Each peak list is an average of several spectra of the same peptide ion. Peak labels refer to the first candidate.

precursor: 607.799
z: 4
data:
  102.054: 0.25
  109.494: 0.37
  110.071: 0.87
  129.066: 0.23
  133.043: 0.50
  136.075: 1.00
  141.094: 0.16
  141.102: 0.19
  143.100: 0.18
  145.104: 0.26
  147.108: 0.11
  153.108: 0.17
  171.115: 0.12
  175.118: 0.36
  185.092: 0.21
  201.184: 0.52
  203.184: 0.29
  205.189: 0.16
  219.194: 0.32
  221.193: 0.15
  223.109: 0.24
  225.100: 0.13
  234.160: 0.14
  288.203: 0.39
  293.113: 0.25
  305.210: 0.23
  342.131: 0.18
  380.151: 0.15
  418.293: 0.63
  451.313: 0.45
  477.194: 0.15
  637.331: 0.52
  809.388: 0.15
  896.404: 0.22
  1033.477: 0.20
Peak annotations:
175.118 y1 +R
288.203 y2 +I
637.331 y5 +GYE
809.388 y7 +GN[Deamidated]
896.404 y8 +S
1033.477 y9 +H
418.293 b1 +[iTRAQ8plex]-I
185.092 PS internal
225.100 HS internal
293.113 YE internal
380.151 SYE internal
477.194 PSYE internal
102.054 imm E
110.071 imm H
133.043 imm C(cam)
136.075 imm Y
305.210 tag ion
Match: [iTRAQ8plex]-IEC[Carbamidomethyl]PSYELVHSGN[Deamidated]GYEIR
Probability: 90%
PTMs: an iTRAQ 8-plex tag on the N-terminus, carbamidomethylation on C3 and deamidation on N13 | Molecular formula: C99[13C]7H162N27[15N]O35S | Calculated mass: 2427.1683 Da | Stretches of unproven order: E2-V9, G12-N13, G14-E16

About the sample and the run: Derived from Arabidopsis thaliana. Fragment ions were generated by HCD.